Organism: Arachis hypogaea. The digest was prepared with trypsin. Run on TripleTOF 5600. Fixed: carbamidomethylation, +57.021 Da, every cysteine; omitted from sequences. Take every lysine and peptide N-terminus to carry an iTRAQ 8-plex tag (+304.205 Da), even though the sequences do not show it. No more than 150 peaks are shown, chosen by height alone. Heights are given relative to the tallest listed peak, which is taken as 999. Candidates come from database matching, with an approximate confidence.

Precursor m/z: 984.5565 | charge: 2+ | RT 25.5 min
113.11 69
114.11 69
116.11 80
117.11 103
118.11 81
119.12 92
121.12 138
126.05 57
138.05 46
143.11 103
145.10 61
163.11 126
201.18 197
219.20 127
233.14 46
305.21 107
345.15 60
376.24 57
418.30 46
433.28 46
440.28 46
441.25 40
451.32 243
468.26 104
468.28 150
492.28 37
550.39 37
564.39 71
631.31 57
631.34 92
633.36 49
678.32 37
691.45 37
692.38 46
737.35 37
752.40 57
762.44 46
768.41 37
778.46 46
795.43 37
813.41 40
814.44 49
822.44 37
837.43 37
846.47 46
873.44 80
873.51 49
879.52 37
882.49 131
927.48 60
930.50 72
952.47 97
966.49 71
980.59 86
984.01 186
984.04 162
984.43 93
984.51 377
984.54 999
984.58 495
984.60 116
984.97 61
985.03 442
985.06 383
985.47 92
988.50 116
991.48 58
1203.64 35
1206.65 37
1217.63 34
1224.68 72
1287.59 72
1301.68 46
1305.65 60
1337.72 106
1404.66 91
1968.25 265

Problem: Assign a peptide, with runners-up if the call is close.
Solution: YYLEDTSEVIK (99%)

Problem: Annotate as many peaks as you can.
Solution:
- 113.11: reporter
- 114.11: reporter
- 116.11: reporter
- 117.11: reporter
- 118.11: reporter
- 119.12: reporter
- 121.12: reporter
- 305.21: intact tag
- 440.28: y5(2+)
- 451.32: y1
- 468.28: b1
- 564.39: y2
- 631.34: b2
- 980.59: y6
- 984.54: precursor(2+)
- 988.50: b5
- 1206.65: y8-H2O
- 1224.68: y8
- 1287.59: b8-H2O
- 1337.72: y9
- 1404.66: b9

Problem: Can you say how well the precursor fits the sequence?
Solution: Referenced to the computed m/z of 984.5429, the error is +13.8 ppm.

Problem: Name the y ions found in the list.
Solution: y1, y2, y5, y6, y8 and y9.